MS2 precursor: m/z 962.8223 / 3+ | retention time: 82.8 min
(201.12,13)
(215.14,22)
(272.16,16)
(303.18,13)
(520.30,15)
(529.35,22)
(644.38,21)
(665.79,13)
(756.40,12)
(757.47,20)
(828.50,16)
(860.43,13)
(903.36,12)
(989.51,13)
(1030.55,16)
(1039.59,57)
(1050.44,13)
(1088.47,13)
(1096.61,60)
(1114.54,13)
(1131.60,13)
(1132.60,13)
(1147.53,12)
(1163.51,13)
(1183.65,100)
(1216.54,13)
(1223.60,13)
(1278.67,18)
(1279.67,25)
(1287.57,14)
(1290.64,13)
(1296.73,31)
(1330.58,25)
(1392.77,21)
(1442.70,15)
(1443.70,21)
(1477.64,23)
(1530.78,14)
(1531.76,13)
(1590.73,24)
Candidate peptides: {"N(+0.98)GVGVFDVSHMGEFLISGPNALDLIQR": "75%"}
Annotation: 303.18 = y2+ +QR; 529.35 = y4+ +LI; 644.38 = y5+ +D; 757.47 = y6+ +L; 828.50 = y7+ +A; 1039.59 = y9+ +PN; 520.30 = y9++; 1096.61 = y10+ +G; 1183.65 = y11+ +S; 1296.73 = y12+ +I; 1279.67 = y23++; 1330.58 = b13+; 665.79 = b13++; 1477.64 = b14+ +F; 1590.73 = b15+ +L; 1392.77 = y13-NH3+; 201.12 = internal-IS

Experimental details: Origin (species): Maribacter sp. MAR_2009_72. Experimental condition: strain: MAR_2009_72 (DSM 29384); material: cells; medium: HaHa_100V with 0.3 g/L casamino acids; treatment: galactose; dose: 2 g/L; time: harvest at OD600 0.25. The protease here was trypsin. How were the spectra acquired? On Q Exactive HF, using HCD.